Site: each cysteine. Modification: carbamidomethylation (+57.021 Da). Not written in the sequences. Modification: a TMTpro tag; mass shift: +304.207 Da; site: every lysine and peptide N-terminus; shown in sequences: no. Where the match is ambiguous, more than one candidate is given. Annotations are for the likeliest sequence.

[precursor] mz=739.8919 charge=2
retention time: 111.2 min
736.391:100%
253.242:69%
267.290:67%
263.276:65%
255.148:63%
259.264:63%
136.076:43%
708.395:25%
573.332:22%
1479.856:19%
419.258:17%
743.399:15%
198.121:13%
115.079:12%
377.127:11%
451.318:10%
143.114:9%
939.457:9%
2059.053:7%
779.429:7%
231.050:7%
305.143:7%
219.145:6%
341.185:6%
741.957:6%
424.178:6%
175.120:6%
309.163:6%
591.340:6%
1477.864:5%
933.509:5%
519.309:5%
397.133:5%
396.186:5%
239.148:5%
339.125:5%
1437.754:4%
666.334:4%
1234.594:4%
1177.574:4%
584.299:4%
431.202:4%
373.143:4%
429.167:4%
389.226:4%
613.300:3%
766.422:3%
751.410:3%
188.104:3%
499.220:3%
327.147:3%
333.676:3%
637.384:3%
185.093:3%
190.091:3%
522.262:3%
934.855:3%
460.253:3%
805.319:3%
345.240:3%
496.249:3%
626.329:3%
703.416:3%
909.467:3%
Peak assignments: 736.391 b4 | 136.076 immonium Y | 708.395 a4 | 573.332 b3 | 419.258 b1 | 743.399 y7 | 1234.594 b9 | 1177.574 b8
Rank 1: NPGYPQSEGLL
Posterior probability: 95%
Elemental formula: C60[13C]7H104N14[15N]2O21 | Calculated mass: 1477.7737 Da | Precursor error: -3.0 ppm | Explained intensity: 28% | Cleavages seen: 5 of 10 | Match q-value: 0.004 | Precursor neutral mass: 1477.769 Da | Termini: one end was not made by the enzyme | Order not shown by the fragments: P2-G3, P5-E8

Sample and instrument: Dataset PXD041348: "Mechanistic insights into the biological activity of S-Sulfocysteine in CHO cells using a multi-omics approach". Sample source (organism): Cricetulus griseus. Sample conditions: run type: fraction series; strain: CHO-K1 GS; material: cells; extract: tryptic peptides, high pH reversed-phase fraction; fraction: fraction 2. Proteolytic enzyme: trypsin. The experiment used timsTOF Pro as its mass spectrometer.